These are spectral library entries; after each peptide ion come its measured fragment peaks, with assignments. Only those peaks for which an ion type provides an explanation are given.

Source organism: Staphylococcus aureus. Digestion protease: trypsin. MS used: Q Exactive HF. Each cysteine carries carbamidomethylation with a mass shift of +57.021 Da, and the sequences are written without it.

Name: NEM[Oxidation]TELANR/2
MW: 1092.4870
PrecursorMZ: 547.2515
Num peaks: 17
84.045 11 imm. E-H2O
86.097 55 imm. L/I
87.056 11 a_1
102.056 15 imm. E
112.087 11 imm. R-NH3
158.093 12 y_1-NH3
175.119 100 y_1
216.098 16 a_2
226.083 10 b_2-H2O
244.093 13 b_2
272.136 7 y_2-NH3
289.162 10 y_2
360.200 28 y_3
473.284 33 y_4
602.326 24 y_5
703.375 32 y_6
786.411 21 y_7-CH4SO
Reliability: very high

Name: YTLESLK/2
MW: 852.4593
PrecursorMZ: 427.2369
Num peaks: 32
74.061 2 imm. T
84.045 1 imm. E-H2O
84.081 7 imm. K-NH3
86.097 24 imm. L/I
102.055 1 imm. E
129.103 10 y_1-H2O
130.087 8 y_1-NH3
136.076 100 imm. Y
147.113 15 y_1
173.129 3 SL-CO internal
187.144 8 TL-CO internal
197.129 4 TL-H2O internal
199.072 3 ES-H2O internal
201.123 1 SL internal
215.139 9 TL internal
217.082 2 ES internal
237.124 13 a_2
242.186 2 y_2-H2O
243.134 6 LE internal
247.108 3 b_2-H2O
260.197 7 y_2
265.118 2 b_2
312.156 5 LES-H2O internal
329.219 1 y_3-H2O
330.166 6 LES internal
344.182 2 TLE internal
347.229 13 y_3
431.213 2 TLES internal
458.261 4 y_4-H2O
476.272 7 y_4
589.356 7 y_5
690.404 4 y_6
Reliability: very high